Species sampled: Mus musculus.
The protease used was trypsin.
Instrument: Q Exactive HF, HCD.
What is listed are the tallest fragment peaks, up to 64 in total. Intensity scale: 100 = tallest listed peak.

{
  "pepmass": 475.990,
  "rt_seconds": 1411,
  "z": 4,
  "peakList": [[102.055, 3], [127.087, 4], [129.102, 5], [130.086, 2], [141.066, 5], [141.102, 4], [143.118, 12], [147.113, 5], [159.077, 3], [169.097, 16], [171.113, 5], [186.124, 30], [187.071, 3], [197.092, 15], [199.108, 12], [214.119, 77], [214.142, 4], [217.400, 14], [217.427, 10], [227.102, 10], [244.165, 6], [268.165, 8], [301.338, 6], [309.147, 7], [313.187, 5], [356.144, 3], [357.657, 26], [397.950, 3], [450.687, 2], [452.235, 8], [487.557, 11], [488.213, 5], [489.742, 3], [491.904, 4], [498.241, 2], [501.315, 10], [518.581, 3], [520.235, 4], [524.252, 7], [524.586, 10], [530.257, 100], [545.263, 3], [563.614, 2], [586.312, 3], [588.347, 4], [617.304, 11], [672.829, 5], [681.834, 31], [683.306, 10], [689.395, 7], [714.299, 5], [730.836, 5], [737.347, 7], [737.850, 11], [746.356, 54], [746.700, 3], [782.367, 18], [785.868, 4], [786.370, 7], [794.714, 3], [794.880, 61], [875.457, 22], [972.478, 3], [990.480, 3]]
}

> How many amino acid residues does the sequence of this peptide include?
Residue count: 17.

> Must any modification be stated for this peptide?
Yes, list deamidation on N9.

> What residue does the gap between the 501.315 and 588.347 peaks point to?
The observed gap, 87.032, agrees with the residue mass of serine (S), 87.032.

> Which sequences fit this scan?
* VNVPEESRN(deam)GETSPRTK: near certain, 98%

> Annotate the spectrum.
147.11 -> y1 | 501.32 -> y4 | 588.35 -> y5 | 689.40 -> y6 | 875.46 -> y8 | 990.48 -> y9 | 681.83 -> y12(2+) | 746.36 -> y13(2+) | 794.88 -> y14(2+) | 530.26 -> y14(3+) | 214.12 -> b2 | 313.19 -> b3 | 129.10 -> y1-H2O | 130.09 -> y1-NH3 | 972.48 -> y9-H2O | 672.83 -> y12-H2O(2+) | 786.37 -> y14-NH3(2+) | 197.09 -> b2-NH3 | 737.35 -> b7-H2O | 186.12 -> a2 | 159.08 -> internal GE-CO | 187.07 -> internal GE | 199.11 -> internal PE-CO | 227.10 -> internal PE | 356.14 -> internal PEE | 488.21 -> internal ESRN(deam) | 102.06 -> E immonium

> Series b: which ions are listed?
b2 and b3.

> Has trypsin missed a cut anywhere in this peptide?
Yes, 2; the enzyme did not cut after R8 and R15.

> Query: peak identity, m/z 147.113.
The peak at m/z 147.113 belongs to y1, i.e. the last residue (K), charge 1+.

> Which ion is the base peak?
The ion y14(3+) accounts for m/z 530.257: the last 14 residues (PEESRNGETSPRTK), charge 3+.